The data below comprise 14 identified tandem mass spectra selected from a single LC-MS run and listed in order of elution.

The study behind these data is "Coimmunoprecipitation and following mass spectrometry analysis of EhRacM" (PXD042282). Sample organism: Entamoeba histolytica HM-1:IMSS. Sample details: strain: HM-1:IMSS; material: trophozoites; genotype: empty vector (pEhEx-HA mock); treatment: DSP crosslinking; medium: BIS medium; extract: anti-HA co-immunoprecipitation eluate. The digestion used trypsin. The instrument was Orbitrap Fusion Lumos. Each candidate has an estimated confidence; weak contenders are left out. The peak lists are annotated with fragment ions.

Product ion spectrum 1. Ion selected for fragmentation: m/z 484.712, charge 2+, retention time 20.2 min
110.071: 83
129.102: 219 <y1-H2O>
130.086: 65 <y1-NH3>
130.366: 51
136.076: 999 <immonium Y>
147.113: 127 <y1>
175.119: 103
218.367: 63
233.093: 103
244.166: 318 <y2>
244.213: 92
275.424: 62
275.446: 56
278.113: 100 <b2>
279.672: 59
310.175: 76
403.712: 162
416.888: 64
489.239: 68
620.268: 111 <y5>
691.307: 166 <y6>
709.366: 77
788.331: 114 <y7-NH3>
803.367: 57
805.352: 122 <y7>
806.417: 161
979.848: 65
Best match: YNASC[Carbamidomethyl]EPK
Conf.: confident

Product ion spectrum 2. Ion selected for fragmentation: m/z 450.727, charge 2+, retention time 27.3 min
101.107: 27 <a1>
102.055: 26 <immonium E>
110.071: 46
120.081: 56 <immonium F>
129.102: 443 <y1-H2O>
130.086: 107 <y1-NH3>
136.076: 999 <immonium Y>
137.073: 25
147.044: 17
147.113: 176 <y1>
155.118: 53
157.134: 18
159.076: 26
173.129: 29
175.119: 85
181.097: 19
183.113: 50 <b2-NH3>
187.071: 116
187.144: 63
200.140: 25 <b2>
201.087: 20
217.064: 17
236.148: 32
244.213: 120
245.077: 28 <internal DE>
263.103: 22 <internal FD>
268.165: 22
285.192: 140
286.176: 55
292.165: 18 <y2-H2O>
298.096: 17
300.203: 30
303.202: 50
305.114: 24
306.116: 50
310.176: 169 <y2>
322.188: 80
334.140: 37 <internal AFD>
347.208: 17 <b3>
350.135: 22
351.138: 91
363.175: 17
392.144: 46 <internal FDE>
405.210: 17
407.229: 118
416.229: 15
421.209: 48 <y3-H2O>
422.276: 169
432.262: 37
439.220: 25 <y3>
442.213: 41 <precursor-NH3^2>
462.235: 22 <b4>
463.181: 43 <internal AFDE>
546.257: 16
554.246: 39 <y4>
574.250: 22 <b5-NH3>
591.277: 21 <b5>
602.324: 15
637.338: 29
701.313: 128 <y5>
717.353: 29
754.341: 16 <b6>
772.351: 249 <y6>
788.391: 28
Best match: KAFDEYK
Conf.: confident

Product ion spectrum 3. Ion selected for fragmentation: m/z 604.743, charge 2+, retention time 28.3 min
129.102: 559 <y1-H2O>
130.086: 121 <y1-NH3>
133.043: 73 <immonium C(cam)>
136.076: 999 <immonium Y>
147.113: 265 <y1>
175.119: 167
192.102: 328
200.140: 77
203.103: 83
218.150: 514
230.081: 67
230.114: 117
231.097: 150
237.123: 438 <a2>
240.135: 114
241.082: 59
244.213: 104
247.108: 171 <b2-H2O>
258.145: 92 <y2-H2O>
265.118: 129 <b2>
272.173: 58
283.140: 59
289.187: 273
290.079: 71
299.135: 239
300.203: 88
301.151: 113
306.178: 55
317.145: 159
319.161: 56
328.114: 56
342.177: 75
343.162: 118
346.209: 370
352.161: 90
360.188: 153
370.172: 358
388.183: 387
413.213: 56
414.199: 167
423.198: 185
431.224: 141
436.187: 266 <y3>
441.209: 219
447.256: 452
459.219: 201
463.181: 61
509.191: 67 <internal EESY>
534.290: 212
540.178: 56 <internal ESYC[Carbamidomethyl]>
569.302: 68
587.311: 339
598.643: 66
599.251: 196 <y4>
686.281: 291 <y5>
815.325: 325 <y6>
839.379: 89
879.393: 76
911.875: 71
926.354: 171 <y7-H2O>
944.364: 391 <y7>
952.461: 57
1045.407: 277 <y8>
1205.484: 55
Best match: YTEESYC[Carbamidomethyl]EK
Conf.: confident

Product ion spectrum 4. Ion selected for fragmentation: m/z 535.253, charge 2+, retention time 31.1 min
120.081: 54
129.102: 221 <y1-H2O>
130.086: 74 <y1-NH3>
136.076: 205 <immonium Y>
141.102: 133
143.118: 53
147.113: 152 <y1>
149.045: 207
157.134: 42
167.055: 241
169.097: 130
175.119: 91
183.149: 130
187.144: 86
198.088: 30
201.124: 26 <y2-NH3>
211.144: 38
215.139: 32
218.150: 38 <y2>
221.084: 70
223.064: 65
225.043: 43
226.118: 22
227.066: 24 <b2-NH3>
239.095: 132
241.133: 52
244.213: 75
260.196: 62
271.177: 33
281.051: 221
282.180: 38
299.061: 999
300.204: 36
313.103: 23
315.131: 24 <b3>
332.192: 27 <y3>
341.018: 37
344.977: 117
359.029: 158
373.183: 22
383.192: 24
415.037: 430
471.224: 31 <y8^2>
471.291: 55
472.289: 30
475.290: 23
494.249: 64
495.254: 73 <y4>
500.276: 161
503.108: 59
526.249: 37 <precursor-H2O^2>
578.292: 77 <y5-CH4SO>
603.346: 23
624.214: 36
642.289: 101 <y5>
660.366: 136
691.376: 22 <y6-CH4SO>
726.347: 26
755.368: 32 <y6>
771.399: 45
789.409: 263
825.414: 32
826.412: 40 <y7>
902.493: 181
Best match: QDAIM[Oxidation]YNAK
Conf.: probable
Probably mixed in: APIEGQSQLK (2+), giving b2 at 169.097 | y2 at 260.196 | b3 at 282.180 | y4 at 475.290 | y5 at 603.346 | y6 at 660.366 | y7 at 789.409 | y8 at 902.493

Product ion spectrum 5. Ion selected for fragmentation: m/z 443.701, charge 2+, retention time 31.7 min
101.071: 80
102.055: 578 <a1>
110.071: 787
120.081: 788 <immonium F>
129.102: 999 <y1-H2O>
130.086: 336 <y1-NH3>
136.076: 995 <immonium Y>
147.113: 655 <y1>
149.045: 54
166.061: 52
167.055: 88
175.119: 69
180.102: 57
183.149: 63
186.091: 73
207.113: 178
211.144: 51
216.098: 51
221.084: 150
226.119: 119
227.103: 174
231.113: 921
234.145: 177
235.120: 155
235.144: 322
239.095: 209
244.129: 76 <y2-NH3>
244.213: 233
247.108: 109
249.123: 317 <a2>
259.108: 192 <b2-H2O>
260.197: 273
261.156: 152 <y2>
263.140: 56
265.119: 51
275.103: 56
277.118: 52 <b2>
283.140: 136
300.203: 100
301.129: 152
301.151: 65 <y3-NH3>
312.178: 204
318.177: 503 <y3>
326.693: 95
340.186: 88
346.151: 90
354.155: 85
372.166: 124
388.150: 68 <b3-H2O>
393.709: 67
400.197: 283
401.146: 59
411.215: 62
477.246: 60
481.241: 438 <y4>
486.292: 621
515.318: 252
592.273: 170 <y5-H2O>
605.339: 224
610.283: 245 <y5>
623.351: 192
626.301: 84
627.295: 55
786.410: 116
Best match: EFEYGNK
Conf.: confident

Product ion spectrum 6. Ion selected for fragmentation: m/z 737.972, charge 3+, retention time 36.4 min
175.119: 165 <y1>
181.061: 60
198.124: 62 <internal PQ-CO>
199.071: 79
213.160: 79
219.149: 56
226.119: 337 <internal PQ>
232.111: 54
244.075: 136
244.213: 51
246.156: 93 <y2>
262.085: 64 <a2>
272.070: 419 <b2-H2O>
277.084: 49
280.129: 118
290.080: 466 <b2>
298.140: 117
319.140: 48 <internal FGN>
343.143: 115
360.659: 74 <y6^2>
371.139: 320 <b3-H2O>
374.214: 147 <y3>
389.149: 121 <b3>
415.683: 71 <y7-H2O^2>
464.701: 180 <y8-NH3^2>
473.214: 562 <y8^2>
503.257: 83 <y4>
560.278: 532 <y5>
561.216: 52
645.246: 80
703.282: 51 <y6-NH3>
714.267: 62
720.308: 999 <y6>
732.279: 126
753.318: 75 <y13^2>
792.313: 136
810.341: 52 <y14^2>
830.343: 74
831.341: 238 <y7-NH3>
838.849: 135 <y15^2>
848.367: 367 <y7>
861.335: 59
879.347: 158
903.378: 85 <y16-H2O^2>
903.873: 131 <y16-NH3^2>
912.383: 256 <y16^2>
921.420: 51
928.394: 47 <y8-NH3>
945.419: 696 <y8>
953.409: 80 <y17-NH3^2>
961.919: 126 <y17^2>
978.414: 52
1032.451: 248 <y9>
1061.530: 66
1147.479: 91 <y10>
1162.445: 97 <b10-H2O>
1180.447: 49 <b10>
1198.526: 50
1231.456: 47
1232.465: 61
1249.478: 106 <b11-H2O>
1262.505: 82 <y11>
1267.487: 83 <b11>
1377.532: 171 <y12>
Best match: EC[Carbamidomethyl]VFGNKDDDSPQC[Carbamidomethyl]GEQAR
Conf.: confident

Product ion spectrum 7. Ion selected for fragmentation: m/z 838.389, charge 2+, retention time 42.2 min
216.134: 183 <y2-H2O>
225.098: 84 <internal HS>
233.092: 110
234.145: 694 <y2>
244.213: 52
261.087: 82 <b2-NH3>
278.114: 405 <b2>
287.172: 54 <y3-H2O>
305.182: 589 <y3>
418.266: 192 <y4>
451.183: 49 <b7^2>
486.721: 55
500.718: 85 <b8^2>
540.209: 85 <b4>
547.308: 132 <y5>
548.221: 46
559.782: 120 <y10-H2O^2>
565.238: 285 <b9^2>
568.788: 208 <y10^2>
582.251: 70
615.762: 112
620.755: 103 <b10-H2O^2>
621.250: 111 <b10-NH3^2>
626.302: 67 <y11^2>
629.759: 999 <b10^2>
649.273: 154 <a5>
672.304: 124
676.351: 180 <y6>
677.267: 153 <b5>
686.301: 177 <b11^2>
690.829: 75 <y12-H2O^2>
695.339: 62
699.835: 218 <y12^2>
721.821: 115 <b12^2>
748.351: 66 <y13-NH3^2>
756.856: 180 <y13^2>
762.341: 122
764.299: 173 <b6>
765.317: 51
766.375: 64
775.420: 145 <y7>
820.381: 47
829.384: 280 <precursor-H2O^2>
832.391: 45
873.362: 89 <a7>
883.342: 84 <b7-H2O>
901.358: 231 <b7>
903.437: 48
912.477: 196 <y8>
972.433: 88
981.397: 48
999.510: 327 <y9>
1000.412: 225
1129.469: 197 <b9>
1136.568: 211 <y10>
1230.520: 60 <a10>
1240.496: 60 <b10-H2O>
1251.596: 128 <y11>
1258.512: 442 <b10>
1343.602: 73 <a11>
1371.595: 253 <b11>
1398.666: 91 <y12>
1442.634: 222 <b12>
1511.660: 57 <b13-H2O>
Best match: YNFDHSHVEEIASK
Conf.: confident

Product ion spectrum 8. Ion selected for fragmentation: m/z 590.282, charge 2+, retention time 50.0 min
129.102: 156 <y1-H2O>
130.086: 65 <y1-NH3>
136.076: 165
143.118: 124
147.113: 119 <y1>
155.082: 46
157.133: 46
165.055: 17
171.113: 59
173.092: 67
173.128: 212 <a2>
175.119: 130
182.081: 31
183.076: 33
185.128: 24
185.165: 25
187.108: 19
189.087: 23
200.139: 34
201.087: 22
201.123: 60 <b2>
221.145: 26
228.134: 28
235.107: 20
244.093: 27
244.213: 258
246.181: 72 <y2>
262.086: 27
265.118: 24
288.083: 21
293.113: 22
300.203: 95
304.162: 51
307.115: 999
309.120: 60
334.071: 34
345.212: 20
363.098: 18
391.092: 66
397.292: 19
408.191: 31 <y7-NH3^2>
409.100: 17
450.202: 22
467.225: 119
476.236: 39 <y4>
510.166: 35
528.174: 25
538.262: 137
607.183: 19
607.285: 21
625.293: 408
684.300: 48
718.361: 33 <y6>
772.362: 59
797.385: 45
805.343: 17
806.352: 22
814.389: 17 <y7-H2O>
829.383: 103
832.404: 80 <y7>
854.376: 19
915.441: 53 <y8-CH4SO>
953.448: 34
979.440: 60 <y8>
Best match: SLM[Oxidation]NELDDVK
Conf.: confident

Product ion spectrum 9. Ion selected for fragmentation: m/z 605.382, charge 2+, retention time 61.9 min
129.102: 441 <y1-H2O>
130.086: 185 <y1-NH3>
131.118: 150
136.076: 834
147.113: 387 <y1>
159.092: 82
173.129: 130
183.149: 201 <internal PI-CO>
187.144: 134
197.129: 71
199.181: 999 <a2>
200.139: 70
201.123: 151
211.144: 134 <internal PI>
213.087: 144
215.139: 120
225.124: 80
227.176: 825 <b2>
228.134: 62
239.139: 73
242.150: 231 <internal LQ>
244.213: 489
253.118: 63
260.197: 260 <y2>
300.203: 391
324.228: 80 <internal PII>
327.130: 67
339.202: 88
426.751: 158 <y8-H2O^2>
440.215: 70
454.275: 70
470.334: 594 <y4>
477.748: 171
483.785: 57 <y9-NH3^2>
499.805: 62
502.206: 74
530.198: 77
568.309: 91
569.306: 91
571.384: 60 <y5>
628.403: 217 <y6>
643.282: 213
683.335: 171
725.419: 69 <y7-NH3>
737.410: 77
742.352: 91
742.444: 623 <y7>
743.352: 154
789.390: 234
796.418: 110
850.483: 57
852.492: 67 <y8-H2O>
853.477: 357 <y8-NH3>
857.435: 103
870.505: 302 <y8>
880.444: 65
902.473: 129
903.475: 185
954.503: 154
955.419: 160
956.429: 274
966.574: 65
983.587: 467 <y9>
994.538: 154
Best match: LLLQNGTPIIK
Conf.: confident

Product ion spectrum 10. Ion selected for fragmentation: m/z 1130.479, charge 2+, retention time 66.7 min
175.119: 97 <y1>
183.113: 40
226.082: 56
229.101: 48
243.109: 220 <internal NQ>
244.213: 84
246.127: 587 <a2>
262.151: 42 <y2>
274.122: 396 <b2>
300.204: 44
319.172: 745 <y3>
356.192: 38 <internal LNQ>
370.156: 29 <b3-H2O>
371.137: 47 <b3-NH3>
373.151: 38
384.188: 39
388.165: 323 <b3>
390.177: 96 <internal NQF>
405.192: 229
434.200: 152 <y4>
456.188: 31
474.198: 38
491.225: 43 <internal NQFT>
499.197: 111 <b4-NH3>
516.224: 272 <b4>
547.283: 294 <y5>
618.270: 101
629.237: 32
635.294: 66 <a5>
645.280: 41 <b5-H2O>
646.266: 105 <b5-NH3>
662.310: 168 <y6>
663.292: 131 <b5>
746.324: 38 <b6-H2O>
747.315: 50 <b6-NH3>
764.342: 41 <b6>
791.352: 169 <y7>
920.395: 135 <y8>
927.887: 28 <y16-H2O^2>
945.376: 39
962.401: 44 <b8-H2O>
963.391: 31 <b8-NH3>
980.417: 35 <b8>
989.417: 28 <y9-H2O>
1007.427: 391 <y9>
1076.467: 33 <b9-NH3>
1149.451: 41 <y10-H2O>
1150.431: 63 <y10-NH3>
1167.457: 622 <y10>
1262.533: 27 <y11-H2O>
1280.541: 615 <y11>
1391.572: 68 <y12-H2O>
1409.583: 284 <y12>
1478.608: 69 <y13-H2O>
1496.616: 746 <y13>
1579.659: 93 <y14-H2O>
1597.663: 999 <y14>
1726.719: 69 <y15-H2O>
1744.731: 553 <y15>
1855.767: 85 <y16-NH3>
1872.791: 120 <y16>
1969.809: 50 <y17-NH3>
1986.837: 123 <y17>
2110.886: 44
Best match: C[Carbamidomethyl]LNQFTSELC[Carbamidomethyl]SEEDLDGSR
Conf.: confident

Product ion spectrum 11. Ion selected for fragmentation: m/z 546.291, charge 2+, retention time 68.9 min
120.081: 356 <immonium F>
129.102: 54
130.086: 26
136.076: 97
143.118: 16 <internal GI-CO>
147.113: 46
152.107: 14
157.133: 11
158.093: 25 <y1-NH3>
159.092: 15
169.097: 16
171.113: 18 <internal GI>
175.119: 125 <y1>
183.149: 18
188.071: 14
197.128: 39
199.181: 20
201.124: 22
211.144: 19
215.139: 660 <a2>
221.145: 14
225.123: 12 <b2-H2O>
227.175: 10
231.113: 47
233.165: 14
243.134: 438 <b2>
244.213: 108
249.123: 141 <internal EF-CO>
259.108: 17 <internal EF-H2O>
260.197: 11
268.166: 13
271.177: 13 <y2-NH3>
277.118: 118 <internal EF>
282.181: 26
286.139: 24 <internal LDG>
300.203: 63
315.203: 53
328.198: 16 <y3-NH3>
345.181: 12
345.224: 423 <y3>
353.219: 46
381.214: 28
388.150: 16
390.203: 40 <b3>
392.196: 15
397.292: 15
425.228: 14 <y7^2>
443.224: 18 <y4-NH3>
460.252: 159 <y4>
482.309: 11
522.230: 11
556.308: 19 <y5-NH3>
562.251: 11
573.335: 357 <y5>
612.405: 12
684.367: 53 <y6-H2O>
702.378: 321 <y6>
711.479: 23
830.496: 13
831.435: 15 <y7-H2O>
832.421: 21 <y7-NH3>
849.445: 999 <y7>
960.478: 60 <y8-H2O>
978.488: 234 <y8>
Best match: LEFELDGIR
Conf.: confident

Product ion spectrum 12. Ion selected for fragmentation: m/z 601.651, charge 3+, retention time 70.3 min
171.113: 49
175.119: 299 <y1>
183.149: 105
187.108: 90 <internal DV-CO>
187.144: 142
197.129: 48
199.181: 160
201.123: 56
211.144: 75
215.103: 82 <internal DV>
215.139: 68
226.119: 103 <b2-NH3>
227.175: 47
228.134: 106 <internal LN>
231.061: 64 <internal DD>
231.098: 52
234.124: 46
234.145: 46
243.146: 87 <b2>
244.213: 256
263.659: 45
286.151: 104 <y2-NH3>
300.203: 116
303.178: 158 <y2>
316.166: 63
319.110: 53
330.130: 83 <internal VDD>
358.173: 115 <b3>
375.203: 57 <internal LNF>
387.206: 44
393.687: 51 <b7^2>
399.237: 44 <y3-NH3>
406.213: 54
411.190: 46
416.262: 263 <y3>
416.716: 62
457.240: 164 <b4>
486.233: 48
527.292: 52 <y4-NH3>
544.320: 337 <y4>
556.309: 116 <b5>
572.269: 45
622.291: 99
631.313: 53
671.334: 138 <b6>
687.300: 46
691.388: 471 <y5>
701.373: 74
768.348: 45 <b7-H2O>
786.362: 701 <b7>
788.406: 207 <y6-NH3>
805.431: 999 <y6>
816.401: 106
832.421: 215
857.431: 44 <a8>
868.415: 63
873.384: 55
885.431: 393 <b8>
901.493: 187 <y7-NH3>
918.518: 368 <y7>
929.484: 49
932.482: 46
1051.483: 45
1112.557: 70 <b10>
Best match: NKDVVDDVLNFQIQR
Conf.: confident

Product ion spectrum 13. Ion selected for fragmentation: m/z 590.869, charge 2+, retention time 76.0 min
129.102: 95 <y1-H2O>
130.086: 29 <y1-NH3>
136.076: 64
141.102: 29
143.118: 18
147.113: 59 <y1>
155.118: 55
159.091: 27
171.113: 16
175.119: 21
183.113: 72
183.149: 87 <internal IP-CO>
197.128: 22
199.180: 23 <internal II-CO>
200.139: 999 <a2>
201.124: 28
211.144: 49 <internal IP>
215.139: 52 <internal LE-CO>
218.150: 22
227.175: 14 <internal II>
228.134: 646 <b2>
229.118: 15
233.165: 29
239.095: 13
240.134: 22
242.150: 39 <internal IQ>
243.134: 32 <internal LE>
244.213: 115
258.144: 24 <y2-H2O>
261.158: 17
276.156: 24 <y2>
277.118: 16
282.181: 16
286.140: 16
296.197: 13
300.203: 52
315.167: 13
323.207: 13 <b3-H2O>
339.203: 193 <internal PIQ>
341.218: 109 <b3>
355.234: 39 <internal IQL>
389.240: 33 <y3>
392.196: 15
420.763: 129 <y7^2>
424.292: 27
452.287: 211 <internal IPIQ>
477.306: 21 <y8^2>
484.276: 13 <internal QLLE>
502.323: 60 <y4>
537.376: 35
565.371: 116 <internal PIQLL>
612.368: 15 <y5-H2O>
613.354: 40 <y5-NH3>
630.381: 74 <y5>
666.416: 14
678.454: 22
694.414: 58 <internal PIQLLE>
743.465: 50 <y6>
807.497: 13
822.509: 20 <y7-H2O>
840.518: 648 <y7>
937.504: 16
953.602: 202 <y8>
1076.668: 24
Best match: NIIPIQLLEK
Conf.: confident

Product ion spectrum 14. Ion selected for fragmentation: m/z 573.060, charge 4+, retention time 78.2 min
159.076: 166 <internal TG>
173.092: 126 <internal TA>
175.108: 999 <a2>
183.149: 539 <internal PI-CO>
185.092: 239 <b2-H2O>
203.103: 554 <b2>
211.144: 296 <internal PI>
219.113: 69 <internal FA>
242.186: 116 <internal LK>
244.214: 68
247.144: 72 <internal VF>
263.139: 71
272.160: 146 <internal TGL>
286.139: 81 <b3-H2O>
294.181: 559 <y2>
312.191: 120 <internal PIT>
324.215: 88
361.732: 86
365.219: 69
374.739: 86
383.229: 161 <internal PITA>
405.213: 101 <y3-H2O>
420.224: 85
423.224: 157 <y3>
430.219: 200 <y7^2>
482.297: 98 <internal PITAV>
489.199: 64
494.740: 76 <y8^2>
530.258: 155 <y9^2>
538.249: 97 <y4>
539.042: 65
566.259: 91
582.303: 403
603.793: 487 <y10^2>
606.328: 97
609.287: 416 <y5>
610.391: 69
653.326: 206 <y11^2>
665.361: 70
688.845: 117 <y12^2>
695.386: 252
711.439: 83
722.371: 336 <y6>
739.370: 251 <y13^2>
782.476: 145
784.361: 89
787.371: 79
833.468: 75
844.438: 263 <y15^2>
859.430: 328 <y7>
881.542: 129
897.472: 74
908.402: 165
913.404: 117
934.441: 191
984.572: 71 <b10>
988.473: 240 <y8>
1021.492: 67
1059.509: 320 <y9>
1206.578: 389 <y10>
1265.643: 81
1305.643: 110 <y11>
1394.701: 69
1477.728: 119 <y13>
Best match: TTTGLKPITAVFAEHIADEFK
Conf.: confident